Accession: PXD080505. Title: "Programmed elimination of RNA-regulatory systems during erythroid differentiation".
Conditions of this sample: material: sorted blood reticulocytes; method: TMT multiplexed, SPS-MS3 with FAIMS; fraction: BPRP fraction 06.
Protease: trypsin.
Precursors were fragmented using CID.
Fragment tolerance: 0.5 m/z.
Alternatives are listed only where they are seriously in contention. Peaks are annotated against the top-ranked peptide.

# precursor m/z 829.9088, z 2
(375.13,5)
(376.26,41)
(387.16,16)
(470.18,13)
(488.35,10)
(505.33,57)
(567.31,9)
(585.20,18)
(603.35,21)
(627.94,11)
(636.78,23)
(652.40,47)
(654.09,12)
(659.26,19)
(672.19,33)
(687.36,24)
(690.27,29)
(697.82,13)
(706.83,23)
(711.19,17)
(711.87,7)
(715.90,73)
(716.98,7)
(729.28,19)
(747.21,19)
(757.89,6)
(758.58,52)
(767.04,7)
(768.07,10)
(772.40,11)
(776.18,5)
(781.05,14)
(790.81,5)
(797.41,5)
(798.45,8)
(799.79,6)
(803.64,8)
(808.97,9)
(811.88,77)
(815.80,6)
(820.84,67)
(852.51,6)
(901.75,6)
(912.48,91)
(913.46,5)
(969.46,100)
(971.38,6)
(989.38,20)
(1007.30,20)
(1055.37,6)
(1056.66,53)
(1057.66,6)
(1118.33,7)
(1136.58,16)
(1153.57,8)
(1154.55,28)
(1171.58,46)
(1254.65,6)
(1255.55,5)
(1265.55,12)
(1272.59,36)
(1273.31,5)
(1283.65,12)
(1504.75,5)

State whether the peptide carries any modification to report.
Yes. What should be reported: a TMT 6/10/11-plex tag on K13.

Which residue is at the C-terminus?
K, lysine.

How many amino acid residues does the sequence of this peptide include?
13 residues.

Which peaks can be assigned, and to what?
- 376.26: y(1) +K[+229.1629]
- 505.33: y(2) +E
- 652.40: y(3) +F
- 912.48: y(5) +PY
- 969.46: y(6) +G
- 1056.66: y(7) +S
- 1171.58: y(8) +D
- 1272.59: y(9) +T
- 636.78: y(9)(2+)
- 687.36: y(10)(2+) +T
- 715.90: y(11)(2+) +G
- 772.40: y(12)(2+) +L
- 387.16: b(4)
- 603.35: b(6) +TD
- 690.27: b(7) +S
- 747.21: b(8) +G
- 1007.30: b(10) +PY
- 1283.65: b(12) +FE
- 797.41: y(4)-H2O
- 798.45: y(4)-NH3
- 1153.57: y(8)-H2O
- 1254.65: y(9)-H2O
- 627.94: y(9)-H2O(2+)
- 706.83: y(11)-H2O(2+)
- 470.18: b(5)-H2O
- 585.20: b(6)-H2O
- 672.19: b(7)-H2O
- 729.28: b(8)-H2O
- 989.38: b(10)-H2O
- 1265.55: b(12)-H2O
- 488.35: b(5) or y(2)-NH3
- 1154.55: b(11) or y(8)-NH3
- 820.84: precursor-H2O(2+)
- 913.46: y(5) iso1
- 1057.66: y(7) iso1

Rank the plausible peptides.
DLGTTDSGPYFEK[+229.1629] (secure)

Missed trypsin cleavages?
No missed sites.

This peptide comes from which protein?
Trinucleotide repeat-containing gene 6B protein (Tnrc6b, Q8BKI2, Mus musculus), residues 1155 to 1167.

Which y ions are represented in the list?
y1, y2, y3, y5, y6, y7, y8, y9, y10, y11 and y12.

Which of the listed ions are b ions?
b4, b6, b7, b8, b10 and b12.